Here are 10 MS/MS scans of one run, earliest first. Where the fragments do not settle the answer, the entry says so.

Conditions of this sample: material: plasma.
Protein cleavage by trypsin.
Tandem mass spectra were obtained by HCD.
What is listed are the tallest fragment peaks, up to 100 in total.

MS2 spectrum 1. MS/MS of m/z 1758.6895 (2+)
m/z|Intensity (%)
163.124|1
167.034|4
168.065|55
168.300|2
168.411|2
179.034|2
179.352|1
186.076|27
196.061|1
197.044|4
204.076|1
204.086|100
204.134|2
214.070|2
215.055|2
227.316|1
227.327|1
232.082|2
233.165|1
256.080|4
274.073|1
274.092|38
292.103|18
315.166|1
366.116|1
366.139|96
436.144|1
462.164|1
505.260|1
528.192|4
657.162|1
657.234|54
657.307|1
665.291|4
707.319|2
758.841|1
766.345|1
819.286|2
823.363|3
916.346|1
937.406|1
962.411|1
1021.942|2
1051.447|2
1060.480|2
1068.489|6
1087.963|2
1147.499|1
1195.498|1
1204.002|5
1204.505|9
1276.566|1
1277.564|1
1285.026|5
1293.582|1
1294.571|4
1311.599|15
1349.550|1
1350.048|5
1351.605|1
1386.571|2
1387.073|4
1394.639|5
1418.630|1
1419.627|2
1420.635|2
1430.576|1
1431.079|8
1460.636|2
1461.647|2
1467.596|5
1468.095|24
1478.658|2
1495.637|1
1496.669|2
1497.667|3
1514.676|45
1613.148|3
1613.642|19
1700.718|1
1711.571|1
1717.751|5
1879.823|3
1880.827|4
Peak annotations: ox HexNAc-2H2O 168.065; ox HexNAc-H2O 186.076; ox HexNAc 204.086; y2 204.134; a2 233.165; ox NeuAc-H2O 274.092; ox NeuAc 292.103; y3-H2O 315.166; ox HexHexNAc 366.139; int. C[+57.0215]TAE 462.164; y5 505.260; ox Hex2HexNAc 528.192; ox HexHexNAcNeuAc 657.234; y6 665.291; y7 766.345; y8 823.363; y9 937.406; b9-NH3 962.411; y10 1051.447; Y0 1311.599; Y1 1514.676; Y2 1717.751; Y3 1879.823; Y3 iso1 1880.827
Best match: FLNN[+2204.7724]GTC[+57.0215]TAEGK (confidence 0.90)
Chemical formula: C138H222N22O81S
Theoretical neutral mass: 3515.3649 Da
Precursor neutral mass: 3515.364 Da

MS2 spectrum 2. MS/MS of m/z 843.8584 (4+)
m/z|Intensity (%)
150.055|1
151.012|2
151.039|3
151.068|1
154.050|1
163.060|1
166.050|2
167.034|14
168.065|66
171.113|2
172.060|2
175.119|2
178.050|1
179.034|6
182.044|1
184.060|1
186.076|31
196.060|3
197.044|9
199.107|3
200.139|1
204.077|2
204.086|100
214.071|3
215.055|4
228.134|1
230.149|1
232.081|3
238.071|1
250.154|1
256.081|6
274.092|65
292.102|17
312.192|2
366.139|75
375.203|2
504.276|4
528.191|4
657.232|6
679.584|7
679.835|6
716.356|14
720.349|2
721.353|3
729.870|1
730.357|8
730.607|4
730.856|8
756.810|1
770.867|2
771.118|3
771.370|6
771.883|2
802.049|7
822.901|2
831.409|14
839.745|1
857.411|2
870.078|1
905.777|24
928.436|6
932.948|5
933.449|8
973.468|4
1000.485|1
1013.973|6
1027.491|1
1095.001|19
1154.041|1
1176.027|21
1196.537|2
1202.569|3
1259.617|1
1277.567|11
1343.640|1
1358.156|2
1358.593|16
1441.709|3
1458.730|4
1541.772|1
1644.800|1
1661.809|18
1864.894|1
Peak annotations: ox HexNAc-2H2O 168.065; ox HexNAc-H2O 186.076; a2 200.139; ox HexNAc 204.086; b2 228.134; ox NeuAc-H2O 274.092; ox NeuAc 292.102; ox HexHexNAc 366.139; b3 375.203; y5 504.276; ox Hex2HexNAc 528.191; ox HexHexNAcNeuAc 657.232; y7 720.349; Y0^2 729.870; Y1^2 831.409; y8 857.411; Y2^2 932.948; Y2^2 iso1 933.449; Y3^2 1013.973; Y4^2 1095.001; Y5^2 1176.027; Y0 1458.730; Y1 1661.809; Y2 1864.894
Best match: NLFLNHSENATAK, carrying an N-glycan of composition HexNAc4Hex5NeuAc1 (+1913.677 Da) at an undetermined site (confidence 0.90)
Precursor neutral mass: 3371.404 Da

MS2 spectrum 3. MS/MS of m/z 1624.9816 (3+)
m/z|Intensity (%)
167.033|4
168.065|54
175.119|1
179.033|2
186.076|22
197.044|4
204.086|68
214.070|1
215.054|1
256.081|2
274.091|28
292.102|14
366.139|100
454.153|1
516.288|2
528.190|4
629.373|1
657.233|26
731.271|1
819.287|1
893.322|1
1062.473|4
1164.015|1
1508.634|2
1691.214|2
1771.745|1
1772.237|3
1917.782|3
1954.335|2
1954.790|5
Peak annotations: ox HexNAc-2H2O 168.065; y1 175.119; ox HexNAc-H2O 186.076; ox HexNAc 204.086; ox NeuAc-H2O 274.091; ox NeuAc 292.102; ox HexHexNAc 366.139; y4 516.288; ox Hex2HexNAc 528.190; y5 629.373; ox HexHexNAcNeuAc 657.233; Y1^2 1062.473; Y2^2 1164.015
Best match: QNQC[+57.0215]FYNSSYLNVQR with an N-glycan of about 2952 Da, composition not settled (confidence 0.90)
Precursor neutral mass: 4871.923 Da

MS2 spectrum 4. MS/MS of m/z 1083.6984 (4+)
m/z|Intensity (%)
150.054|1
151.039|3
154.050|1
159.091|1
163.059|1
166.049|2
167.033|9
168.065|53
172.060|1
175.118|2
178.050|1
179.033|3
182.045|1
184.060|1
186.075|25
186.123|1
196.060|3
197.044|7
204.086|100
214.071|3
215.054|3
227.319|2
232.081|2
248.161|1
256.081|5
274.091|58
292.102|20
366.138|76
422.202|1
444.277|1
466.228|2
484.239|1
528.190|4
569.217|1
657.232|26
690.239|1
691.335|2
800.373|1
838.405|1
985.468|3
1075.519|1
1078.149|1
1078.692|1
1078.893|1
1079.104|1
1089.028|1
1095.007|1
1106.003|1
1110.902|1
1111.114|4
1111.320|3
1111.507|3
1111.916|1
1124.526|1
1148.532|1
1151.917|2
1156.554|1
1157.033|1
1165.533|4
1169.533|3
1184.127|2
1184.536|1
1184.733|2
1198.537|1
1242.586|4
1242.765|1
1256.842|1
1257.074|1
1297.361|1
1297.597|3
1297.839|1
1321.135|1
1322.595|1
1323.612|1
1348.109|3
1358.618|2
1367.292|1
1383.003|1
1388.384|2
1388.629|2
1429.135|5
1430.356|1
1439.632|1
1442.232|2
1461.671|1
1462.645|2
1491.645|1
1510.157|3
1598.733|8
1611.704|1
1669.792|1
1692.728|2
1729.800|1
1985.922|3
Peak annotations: ox HexNAc-2H2O 168.065; y1 175.118; ox HexNAc-H2O 186.075; ox HexNAc 204.086; ox NeuAc-H2O 274.091; ox NeuAc 292.102; ox HexHexNAc 366.138; y8-H2O^2 484.239; ox Hex2HexNAc 528.190; ox HexHexNAcNeuAc 657.232; y6 691.335; y7 838.405; y8 985.468; b12-H2O 1124.526; Y1^2 1165.533; Y3^2 1348.109; Y4^2 1429.135; Y5^2 1510.157; y15 1598.733; y16 1669.792
Best match: EN[+2204.7724]LTAPGSDSAVFFEQGTTR (confidence 0.90)
Chemical formula: C175H275N31O95
Theoretical neutral mass: 4330.7641 Da
Precursor neutral mass: 4330.764 Da

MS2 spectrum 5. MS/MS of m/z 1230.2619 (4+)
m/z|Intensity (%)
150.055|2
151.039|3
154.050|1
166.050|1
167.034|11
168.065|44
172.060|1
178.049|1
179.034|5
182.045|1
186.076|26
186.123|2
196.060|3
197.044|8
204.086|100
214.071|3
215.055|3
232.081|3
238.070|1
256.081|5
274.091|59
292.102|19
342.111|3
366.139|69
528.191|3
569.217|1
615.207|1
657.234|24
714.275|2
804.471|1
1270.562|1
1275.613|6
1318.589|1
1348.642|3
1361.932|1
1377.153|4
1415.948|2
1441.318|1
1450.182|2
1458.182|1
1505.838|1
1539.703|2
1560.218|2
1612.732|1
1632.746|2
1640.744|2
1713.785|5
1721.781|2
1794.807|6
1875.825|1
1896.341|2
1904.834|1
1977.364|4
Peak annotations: none
Best match: no confident match
Precursor neutral mass: 4917.018 Da

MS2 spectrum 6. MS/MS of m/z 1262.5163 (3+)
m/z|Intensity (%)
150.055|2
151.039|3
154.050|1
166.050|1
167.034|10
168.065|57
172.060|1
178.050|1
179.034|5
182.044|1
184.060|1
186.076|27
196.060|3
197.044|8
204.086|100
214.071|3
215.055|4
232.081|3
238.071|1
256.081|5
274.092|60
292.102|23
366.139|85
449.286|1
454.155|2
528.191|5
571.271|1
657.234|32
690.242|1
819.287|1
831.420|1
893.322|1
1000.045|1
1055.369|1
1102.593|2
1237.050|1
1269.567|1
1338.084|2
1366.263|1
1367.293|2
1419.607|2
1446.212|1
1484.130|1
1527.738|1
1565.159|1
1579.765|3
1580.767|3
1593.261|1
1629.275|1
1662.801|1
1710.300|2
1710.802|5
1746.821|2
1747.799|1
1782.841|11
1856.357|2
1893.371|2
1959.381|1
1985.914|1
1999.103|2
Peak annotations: none
Best match: unassigned
Precursor neutral mass: 3784.527 Da

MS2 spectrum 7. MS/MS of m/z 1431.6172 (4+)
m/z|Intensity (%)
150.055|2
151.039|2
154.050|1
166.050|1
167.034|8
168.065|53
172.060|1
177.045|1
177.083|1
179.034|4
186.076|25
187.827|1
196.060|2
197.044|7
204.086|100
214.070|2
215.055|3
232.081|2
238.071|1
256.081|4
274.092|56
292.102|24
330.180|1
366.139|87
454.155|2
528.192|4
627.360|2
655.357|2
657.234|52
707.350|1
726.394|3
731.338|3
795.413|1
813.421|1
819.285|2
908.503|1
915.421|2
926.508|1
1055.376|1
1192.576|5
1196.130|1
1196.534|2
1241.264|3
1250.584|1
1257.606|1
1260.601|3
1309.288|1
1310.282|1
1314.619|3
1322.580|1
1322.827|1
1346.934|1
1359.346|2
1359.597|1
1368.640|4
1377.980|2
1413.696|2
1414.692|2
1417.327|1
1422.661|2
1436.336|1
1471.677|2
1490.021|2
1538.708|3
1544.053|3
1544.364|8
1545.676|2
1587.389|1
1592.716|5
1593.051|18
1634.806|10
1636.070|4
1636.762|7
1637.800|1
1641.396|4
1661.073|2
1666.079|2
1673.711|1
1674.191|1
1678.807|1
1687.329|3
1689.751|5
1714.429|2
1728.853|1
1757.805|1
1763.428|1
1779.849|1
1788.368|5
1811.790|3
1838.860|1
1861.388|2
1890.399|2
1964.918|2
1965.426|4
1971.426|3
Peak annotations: ox HexNAc-2H2O 168.065; ox HexNAc-H2O 186.076; ox HexNAc 204.086; ox NeuAc-H2O 274.092; ox NeuAc 292.102; b3-H2O 330.180; ox HexHexNAc 366.139; ox Hex2HexNAc 528.192; a6 627.360; b6 655.357; ox HexHexNAcNeuAc 657.234; y12^2 707.350; b7 726.394; y6 731.338; b8-H2O 795.413; b8 813.421; b9-H2O 908.503; y8 915.421; b9 926.508; Y1^3 1192.576; Y1+Fuc^3 1241.264; y10 1257.606; y12 1413.696; y12 iso1 1414.692; Y1^2 1788.368; Y1+Fuc^2 1861.388
Best match: FSLLGHASISC[+57.0215]TVEN[+2350.8304]ETIGVWRPSPPTC[+57.0215]EK (confidence 0.90)
Chemical formula: C237H376N46O112S2
Theoretical neutral mass: 5722.4582 Da
Precursor neutral mass: 5722.440 Da

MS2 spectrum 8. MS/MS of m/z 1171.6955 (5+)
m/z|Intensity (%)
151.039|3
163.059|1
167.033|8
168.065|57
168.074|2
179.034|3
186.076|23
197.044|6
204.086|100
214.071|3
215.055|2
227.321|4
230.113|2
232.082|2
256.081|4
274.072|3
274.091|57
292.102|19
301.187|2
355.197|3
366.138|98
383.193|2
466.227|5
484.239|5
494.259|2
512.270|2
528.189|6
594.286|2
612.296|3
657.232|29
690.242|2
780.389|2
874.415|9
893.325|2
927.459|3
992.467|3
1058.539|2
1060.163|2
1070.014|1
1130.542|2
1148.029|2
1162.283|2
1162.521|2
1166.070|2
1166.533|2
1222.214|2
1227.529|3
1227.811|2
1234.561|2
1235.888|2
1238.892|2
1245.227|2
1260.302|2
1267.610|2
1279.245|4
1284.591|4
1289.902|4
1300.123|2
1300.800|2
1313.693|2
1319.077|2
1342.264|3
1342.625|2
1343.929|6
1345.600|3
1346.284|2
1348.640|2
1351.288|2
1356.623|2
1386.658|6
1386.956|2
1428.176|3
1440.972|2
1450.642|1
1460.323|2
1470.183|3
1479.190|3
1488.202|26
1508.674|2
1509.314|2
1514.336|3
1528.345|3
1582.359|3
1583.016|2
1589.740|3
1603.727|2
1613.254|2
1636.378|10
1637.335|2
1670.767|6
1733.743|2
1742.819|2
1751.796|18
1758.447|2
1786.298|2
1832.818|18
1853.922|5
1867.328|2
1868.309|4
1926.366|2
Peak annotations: ox HexNAc-2H2O 168.065; ox HexNAc-H2O 186.076; ox HexNAc 204.086; ox NeuAc-H2O 274.091; ox NeuAc 292.102; ox HexHexNAc 366.138; int. DGIP 383.193; y9^2 494.259; ox Hex2HexNAc 528.189; ox HexHexNAcNeuAc 657.232; y8 874.415; y18^2 927.459; Y1^3 992.467; y10 1058.539; Y2^3 1060.163; y21^2 1070.014; Y5^3 1222.214; b12-H2O 1227.529; y13 1313.693; Y0^2 1386.658; Y1^2 1488.202; Y2^2 1589.740; Y3^2 1670.767; Y4^2 1751.796; Y5^2 1832.818; y18 1853.922
Best match: NISDGFDGIPDNVDAALALPAHSYSGR, glycosylated (about 3082 Da of glycan, composition uncertain) (confidence 0.90)
Precursor neutral mass: 5853.441 Da

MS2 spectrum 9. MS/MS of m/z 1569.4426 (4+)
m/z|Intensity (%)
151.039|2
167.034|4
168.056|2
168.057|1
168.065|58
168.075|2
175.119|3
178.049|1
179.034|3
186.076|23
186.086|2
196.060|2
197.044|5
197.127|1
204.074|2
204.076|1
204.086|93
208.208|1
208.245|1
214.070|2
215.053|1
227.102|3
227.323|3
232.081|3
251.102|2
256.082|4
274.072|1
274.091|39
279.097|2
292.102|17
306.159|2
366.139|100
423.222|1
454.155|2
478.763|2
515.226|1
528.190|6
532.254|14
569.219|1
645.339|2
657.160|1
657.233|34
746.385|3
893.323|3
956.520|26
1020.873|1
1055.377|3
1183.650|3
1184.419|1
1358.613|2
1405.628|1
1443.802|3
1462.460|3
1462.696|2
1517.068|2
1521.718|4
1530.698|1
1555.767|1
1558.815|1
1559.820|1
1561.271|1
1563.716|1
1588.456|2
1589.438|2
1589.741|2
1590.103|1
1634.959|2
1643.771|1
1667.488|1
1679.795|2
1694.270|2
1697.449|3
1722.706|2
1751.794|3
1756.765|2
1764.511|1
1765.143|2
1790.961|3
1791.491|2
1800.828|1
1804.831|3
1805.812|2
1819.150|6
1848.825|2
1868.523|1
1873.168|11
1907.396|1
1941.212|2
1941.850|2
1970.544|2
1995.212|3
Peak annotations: ox HexNAc-2H2O 168.065; y1 175.119; ox HexNAc-H2O 186.076; int. AN 186.086; ox HexNAc 204.086; int. PE 227.102; ox NeuAc-H2O 274.091; ox NeuAc 292.102; y2 306.159; ox HexHexNAc 366.139; y8^2 478.763; y4-NH3 515.226; ox Hex2HexNAc 528.190; y4 532.254; y5 645.339; ox HexHexNAcNeuAc 657.233; y6 746.385; y8 956.520; y10 1183.650; y12 1443.802; Y1^3 1521.718; y13 1558.815; y13 iso1 1559.820; b31-NH3^2 1694.270; Y4^3 1697.449
Best match: YNQN[+1913.6770]FSAGNNENIMEAHVGINGEANLDFLNIPLTIPEMR selected as M+1 (confidence 0.90)
Chemical formula: C262H410N58O115S2
Theoretical neutral mass: 6272.7459 Da
Precursor neutral mass: 6273.741 Da (M+1 peak)

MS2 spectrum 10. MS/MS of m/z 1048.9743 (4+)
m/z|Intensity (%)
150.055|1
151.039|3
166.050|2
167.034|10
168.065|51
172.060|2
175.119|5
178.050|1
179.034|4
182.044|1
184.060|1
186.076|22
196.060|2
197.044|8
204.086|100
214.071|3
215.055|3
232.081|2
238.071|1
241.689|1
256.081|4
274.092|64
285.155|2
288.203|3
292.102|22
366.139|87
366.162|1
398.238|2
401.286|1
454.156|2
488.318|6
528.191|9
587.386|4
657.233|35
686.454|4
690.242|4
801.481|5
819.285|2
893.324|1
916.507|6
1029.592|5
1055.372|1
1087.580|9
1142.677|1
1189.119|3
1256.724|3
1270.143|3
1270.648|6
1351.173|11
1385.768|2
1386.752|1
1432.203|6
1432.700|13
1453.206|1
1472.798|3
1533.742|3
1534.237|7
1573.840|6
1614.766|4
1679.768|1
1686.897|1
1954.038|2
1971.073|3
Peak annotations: ox HexNAc-2H2O 168.065; y1 175.119; ox HexNAc-H2O 186.076; ox HexNAc 204.086; ox NeuAc-H2O 274.092; b3 285.155; y2 288.203; ox NeuAc 292.102; ox HexHexNAc 366.139; b4 398.238; y3 401.286; y4 488.318; ox Hex2HexNAc 528.191; y5 587.386; ox HexHexNAcNeuAc 657.233; y6 686.454; y7 801.481; y8 916.507; y9 1029.592; Y1^2 1087.580; y10 1142.677; Y2^2 1189.119; y11 1256.724; Y3^2 1270.143; Y3^2 iso1 1270.648; Y4^2 1351.173; y12 1385.768; Y5^2 1432.203; Y5^2 iso1 1432.700; y13 1472.798; y14 1573.840; Y0 1971.073
Best match: AVNITSENLIDDVVSLIR, glycosylated (about 2222 Da of glycan, composition uncertain) (confidence 0.90)
Precursor neutral mass: 4191.868 Da